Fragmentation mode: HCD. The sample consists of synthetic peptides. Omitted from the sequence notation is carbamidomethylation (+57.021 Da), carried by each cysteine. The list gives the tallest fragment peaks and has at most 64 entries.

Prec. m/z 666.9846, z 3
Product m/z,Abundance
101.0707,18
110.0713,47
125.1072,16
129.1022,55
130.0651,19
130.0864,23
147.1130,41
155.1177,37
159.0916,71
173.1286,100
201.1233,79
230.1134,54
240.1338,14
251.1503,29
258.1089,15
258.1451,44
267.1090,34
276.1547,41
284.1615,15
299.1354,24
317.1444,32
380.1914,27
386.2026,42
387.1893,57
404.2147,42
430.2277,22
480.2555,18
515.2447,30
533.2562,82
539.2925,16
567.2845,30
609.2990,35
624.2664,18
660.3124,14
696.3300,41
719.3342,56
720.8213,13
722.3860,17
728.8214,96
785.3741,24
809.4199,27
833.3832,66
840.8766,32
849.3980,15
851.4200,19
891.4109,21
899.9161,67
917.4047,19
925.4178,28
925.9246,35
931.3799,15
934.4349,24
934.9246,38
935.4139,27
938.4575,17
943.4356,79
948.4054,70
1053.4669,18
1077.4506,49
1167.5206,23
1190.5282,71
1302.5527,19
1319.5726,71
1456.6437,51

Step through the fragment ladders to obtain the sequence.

Taking the precursor at m/z 666.9846 with its charge of 3+, we get a neutral mass of 1997.932 Da.

Series: y; read from: C-terminus; start: water plus a proton (19.018):
y1 147.1130: +128.0952 = K
y2 276.1547: +129.0417 = E
y3 404.2147: +128.0600 = Q
y4 533.2562: +129.0415 = E
y5 719.3342: +186.0780 = W
y6 833.3832: +114.0490 = N
y7 948.4054: +115.0222 = D
y8 1077.4506: +129.0452 = E
y9 1190.5282: +113.0776 = L/I
y10 1319.5726: +129.0444 = E
y11 1456.6437: +137.0711 = H
Between the last y ion and the whole peptide (MH+): 542.30 = a gap, left open

b series, read from the N-terminus, beginning at a proton (1.007):
b2 201.1233: +200.1160 = a gap that may be L/I + S, or T + V (this step gives no order)
b4 430.2277: +229.1044 = a gap that may be Q + T (this step gives no order)
b(n) 809.4199: +379.1922 = a gap, left open

From b 430.2277, y 1456.6437 and the neutral mass: 113.08 = L/I

Sequence with mass gaps: <200.1160><229.1044>LHELEDNWEQEK. Leu and Ile weigh the same, so both are written L.

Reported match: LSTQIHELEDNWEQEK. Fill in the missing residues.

200.1160 Da is LS, whose residues add up to 200.116.
229.1044 Da is TQ, whose residues add up to 229.106.
Peptide mass: 1997.933 Da (calculated).

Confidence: 99%
Ion assignments: 147.1130 -> y1, 276.1547 -> y2, 404.2147 -> y3, 533.2562 -> y4, 719.3342 -> y5, 833.3832 -> y6, 948.4054 -> y7, 1077.4506 -> y8, 1190.5282 -> y9, 1319.5726 -> y10, 1456.6437 -> y11, 728.8214 -> y11^2, 785.3741 -> y12^2, 849.3980 -> y13^2, 899.9161 -> y14^2, 943.4356 -> y15^2, 201.1233 -> b2, 430.2277 -> b4, 809.4199 -> b7, 129.1022 -> y1-18, 130.0864 -> y1-17, 258.1451 -> y2-18, 386.2026 -> y3-18, 387.1893 -> y3-17, 515.2447 -> y4-18, 931.3799 -> y7-17, 1302.5527 -> y10-17, 840.8766 -> y13-17^2, 891.4109 -> y14-17^2, 934.4349 -> y15-18^2, 934.9246 -> y15-17^2, 284.1615 -> b3-18, 173.1286 -> a2, 230.1134 -> internal TQ, 251.1503 -> internal IH, 258.1089 -> internal EQ, 267.1090 -> internal HE, 299.1354 -> internal STQ-18, 317.1444 -> internal STQ, 380.1914 -> internal IHE, 480.2555 -> internal TQIH, 101.0707 -> immonium Q, 110.0713 -> immonium H, 159.0916 -> immonium W